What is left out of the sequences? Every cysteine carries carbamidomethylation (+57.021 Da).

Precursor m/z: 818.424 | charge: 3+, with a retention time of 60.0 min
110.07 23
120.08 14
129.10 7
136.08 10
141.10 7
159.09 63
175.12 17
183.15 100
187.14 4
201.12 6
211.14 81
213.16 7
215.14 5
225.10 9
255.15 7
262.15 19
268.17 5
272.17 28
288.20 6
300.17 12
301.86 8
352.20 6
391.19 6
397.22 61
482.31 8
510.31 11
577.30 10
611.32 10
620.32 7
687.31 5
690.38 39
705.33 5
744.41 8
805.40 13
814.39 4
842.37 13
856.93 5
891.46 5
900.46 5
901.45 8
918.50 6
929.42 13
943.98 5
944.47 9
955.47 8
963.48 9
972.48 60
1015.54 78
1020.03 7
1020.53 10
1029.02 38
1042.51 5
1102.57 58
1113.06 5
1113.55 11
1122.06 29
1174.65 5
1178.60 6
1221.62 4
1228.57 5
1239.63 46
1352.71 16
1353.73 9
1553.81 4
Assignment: PLWIGSSCSLLHSPIDLSVESR, 0.99
Chemical formula: C108H173N29O34S
Theoretical neutral mass: 2452.2420 Da
Backbone bonds with an ion: 16 of 21
Precursor neutral mass: 2452.250 Da
Order taken from the database: C8-L10, P14-I15, S18-V19
Ions assigned:
m/z 183.15: a2
m/z 211.14: b2
m/z 1015.54: y9
m/z 159.09: imm W
m/z 397.22: b3
m/z 972.48: y18²⁺
m/z 1102.57: y10
m/z 1239.63: y11
m/z 690.38: y6
m/z 1029.02: y19²⁺
m/z 1122.06: y20²⁺
m/z 272.17: int LW-CO
m/z 110.07: imm H
m/z 262.15: y2
m/z 175.12: y1
m/z 1352.71: y12
m/z 805.40: y7
m/z 300.17: int LW
m/z 1113.55: y20-NH3²⁺
m/z 510.31: b4
m/z 577.30: y5
m/z 611.32: y11-H2O²⁺
m/z 1020.53: y19-H2O²⁺ 13C
m/z 944.47: y17²⁺ 13C
m/z 963.48: y18-H2O²⁺
m/z 225.10: int HS
m/z 482.31: a4
m/z 901.45: y8-NH3
m/z 620.32: y11²⁺
m/z 1020.03: y19-H2O²⁺
m/z 391.19: y3
m/z 1178.60: y21²⁺
m/z 201.12: int SL
m/z 943.98: y17²⁺
m/z 856.93: y15²⁺
m/z 1113.06: y20-H2O²⁺
m/z 1221.62: y11-H2O

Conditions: Proteolysis: trypsin. Spectra from Q Exactive, fragmentation method HCD.